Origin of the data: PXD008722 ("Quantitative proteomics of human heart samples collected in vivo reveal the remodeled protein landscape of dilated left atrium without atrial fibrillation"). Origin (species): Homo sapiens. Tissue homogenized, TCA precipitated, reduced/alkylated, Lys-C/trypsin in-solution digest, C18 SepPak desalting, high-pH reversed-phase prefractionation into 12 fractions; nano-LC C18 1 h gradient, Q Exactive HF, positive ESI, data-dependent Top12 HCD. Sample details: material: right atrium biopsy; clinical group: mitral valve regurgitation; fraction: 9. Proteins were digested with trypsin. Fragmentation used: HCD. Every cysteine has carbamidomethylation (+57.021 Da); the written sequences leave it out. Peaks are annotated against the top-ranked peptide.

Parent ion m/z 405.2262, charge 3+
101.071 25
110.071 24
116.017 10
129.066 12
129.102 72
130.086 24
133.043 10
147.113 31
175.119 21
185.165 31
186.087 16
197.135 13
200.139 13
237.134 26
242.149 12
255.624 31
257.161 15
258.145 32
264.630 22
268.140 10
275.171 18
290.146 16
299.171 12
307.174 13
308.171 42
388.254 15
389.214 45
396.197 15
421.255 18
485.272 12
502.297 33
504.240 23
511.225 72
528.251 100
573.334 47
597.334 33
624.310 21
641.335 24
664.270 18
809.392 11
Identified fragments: 528.251 = b4; 129.102 = y1-18; 511.225 = b4-17; 573.334 = y5; 502.297 = y4; 258.145 = y2-17; 255.624 = b4-18^2; 147.113 = y1; 101.071 = a1; 641.335 = b5; 130.086 = y1-17; 264.630 = b4^2; 624.310 = b5-17; 275.171 = y2; 186.087 = AN internal; 388.254 = y3; 396.197 = b3-17; 257.161 = y2-18; 242.149 = LQ internal; 485.272 = y4-17; 299.171 = LAN internal; 809.392 = b7-17; 268.140 = b2-17
Candidate sequences:
1. QRQDLANLQK (confidence 0.99)
Mods: none
Molecular formula: C50H88N18O17
Calculated mass: 1212.6575 Da
Mass error: -0.6 ppm
Intensity explained: 65%
Bonds covered: 6 of 9
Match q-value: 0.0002
Observed mass: 1212.657 Da